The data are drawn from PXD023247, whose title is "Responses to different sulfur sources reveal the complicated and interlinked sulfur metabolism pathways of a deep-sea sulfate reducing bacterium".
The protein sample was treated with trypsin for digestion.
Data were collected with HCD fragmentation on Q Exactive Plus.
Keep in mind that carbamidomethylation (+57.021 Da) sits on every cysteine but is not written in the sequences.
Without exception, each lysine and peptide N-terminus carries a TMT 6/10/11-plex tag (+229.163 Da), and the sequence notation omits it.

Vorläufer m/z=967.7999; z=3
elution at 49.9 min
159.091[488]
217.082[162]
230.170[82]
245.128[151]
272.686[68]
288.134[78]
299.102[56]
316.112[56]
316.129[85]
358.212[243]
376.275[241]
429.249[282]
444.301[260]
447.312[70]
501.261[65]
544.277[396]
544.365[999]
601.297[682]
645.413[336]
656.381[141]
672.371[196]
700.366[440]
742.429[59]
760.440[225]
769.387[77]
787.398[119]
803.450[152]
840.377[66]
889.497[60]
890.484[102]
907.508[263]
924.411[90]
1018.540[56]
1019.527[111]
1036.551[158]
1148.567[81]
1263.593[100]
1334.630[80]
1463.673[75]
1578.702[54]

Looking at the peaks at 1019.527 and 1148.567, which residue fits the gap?
The interval measures 129.040 and matches glutamate (E), residue mass 129.043.

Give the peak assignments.
ion	m/z
y1 +K	376.275
y2 +A	447.312
y3 +P	544.365
y3++	272.686
y4 +T	645.413
y5 +D	760.440
y6 +F	907.508
y7 +E	1036.551
b2 +TL	444.301
b4 +PD	656.381
b5 +F	803.450
b6 +S	890.484
b7 +E	1019.527
b8 +E	1148.567
b9 +D	1263.593
b10 +A	1334.630
b11 +E	1463.673
b12 +D	1578.702
y5-H2O	742.429
y6-H2O	889.497
y7-H2O	1018.540
internal SE	217.082
internal TW	288.134
internal EDA	316.112
internal WE	316.129
immonium W	159.091
whole tag	230.170

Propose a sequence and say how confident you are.
TLPDFSEEDAEDTWEFDTPAK
Confidence: firm, 99%

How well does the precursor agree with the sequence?
The error is +4.6 ppm relative to the theoretical m/z of 967.7955.

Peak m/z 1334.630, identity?
You are looking at b10 at m/z 1334.630, which corresponds to the first 10 residues (TLPDFSEEDA), charge 1+.

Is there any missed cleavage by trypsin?
No site was missed.